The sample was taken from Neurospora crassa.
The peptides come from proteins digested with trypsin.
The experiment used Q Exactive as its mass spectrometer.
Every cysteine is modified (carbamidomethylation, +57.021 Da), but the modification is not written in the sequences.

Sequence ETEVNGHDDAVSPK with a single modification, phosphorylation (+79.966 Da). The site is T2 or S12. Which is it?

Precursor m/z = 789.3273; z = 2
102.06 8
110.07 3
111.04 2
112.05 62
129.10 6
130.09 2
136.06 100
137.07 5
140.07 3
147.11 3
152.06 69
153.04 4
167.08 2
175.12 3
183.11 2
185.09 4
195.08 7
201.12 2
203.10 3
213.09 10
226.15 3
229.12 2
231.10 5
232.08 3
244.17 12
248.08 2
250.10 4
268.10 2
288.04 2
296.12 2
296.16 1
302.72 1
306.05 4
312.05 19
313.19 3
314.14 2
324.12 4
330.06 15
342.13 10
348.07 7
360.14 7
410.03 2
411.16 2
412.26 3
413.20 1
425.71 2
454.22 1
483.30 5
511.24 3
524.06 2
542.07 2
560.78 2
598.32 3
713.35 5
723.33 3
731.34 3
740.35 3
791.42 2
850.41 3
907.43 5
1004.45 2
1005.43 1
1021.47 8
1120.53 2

The site of modification is S12; the peptide is ETEVNGHDDAVS[+79.9663]PK. The signal assigned to b2 at 231.10, b3 at 360.14 and y3 at 411.16 is compatible with S12 and not with T2.

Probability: 0.99
Fragment matches:
147.11 → y1
244.17 → y2
411.16 → y3
231.10 → b2
360.14 → b3
129.10 → y1-H2O
130.09 → y1-NH3
226.15 → y2-H2O
313.19 → y3-H3PO4
412.26 → y4-H3PO4
483.30 → y5-H3PO4
598.32 → y6-H3PO4
713.35 → y7-H3PO4
850.41 → y8-H3PO4
425.71 → y8-H3PO4++
907.43 → y9-H3PO4
454.22 → y9-H3PO4++
1021.47 → y10-H3PO4
511.24 → y10-H3PO4++
1120.53 → y11-H3PO4
560.78 → y11-H3PO4++
213.09 → b2-H2O
342.13 → b3-H2O
102.06 → a1
203.10 → a2
740.35 → precursor-H3PO4++
110.07 → immonium H